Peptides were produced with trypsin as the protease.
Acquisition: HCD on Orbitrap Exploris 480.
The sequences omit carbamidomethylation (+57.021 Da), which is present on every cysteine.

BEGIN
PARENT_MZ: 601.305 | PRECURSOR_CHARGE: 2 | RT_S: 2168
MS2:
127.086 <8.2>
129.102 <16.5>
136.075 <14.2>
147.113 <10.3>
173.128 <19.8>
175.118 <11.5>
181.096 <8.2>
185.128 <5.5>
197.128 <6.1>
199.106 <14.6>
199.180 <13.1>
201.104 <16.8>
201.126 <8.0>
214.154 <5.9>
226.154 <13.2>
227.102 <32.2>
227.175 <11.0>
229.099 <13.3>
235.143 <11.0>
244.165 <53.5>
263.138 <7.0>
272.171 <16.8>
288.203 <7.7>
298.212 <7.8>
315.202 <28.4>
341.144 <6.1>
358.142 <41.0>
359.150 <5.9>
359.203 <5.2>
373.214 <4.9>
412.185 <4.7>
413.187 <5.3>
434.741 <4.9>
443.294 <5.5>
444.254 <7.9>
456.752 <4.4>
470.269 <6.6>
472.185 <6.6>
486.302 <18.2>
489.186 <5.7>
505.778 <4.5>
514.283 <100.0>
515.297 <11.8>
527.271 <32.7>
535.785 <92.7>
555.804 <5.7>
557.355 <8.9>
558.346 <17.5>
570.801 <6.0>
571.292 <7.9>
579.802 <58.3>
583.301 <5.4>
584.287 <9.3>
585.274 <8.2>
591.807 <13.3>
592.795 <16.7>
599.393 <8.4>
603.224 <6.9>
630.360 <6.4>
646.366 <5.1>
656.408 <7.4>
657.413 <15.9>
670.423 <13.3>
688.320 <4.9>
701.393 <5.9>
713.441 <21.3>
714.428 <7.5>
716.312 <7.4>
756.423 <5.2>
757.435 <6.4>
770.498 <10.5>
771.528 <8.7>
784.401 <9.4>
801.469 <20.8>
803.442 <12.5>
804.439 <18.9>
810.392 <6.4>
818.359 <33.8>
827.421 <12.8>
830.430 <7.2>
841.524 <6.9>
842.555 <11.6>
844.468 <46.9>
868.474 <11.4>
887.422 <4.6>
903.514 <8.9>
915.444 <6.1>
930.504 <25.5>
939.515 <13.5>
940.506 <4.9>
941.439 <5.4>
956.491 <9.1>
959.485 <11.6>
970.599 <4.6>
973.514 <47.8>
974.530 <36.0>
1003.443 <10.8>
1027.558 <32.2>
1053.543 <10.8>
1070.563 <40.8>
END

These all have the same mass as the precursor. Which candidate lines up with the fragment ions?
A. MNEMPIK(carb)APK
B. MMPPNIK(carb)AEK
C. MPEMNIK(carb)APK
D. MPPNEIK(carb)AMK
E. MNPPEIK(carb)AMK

Answer: C

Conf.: 90%
Matched peaks:
147.11 y1
244.17 y2
315.20 y3
486.30 y4
844.47 y7
973.51 y8
1070.56 y9
535.79 y9++
229.10 b2
358.14 b3
489.19 b4
603.22 b5
716.31 b6
129.10 y1-H2O
226.15 y2-H2O
956.49 y8-NH3
1053.54 y9-NH3
527.27 y9-NH3++
201.10 a2
592.80 parent-NH3++
470.27 internal-NIK(carb)A
472.19 internal-PEMN